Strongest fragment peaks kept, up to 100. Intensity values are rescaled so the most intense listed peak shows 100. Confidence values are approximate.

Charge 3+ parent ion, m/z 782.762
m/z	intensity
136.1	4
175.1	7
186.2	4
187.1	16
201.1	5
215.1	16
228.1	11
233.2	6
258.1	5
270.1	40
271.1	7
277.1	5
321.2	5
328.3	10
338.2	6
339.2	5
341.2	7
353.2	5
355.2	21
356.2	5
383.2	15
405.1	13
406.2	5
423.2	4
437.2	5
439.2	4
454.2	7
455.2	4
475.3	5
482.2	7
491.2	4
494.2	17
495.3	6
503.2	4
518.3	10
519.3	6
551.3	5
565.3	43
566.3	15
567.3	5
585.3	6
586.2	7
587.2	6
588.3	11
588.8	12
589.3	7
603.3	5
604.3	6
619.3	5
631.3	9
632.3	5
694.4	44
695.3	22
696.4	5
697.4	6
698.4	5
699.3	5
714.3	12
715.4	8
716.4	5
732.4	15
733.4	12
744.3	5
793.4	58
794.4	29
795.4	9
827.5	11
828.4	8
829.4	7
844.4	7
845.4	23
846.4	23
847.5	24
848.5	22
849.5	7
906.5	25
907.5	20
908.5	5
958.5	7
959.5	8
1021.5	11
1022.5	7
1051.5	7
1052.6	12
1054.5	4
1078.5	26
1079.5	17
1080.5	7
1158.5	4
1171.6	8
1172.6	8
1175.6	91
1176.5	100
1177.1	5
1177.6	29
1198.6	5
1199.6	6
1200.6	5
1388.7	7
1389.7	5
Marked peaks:
m/z 175.1: y1
m/z 338.2: y2
m/z 437.2: y3
m/z 494.2: y4
m/z 565.3: y5
m/z 694.4: y6
m/z 793.4: y7
m/z 906.5: y8
m/z 1021.5: y9
m/z 1078.5: y10
m/z 1175.6: y11
m/z 588.8: y11++
m/z 1388.7: y13
m/z 215.1: b2
m/z 328.3: b3
m/z 475.3: b4
m/z 604.3: b5
m/z 732.4: b6
m/z 845.4: b7
m/z 958.5: b8
m/z 1171.6: b10
m/z 321.2: y2-NH3
m/z 1158.5: y11-NH3
m/z 714.3: b6-H2O
m/z 187.1: a2
m/z 827.5: b7-H2O or b15++
m/z 136.1: Imm-Y
m/z 495.3: y4 isotope
m/z 566.3: y5 isotope
m/z 695.3: y6 isotope
m/z 794.4: y7 isotope
m/z 1022.5: y9 isotope
m/z 1079.5: y10 isotope
m/z 1389.7: y13 isotope
First choice: TLIFEQIINVPGDIVEAGVYR - secure
Modifications: none | Elemental formula: C108H172N26O32 | Share of listed intensity explained: 47% | Backbone bonds with an ion: 18 of 20 | Taxon: Trichodesmium erythraeum | Residues whose order the peaks leave open: T1-L2, N9-V10

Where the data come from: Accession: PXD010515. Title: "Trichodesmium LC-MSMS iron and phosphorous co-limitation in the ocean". Organism(s): Trichodesmium erythraeum IMS101. Sample conditions: strain: IMS101. enzyme=trypsin. Note that the instrument was Orbitrap Fusion. Fragments were measured at unit resolution, so match them within 0.5 m/z.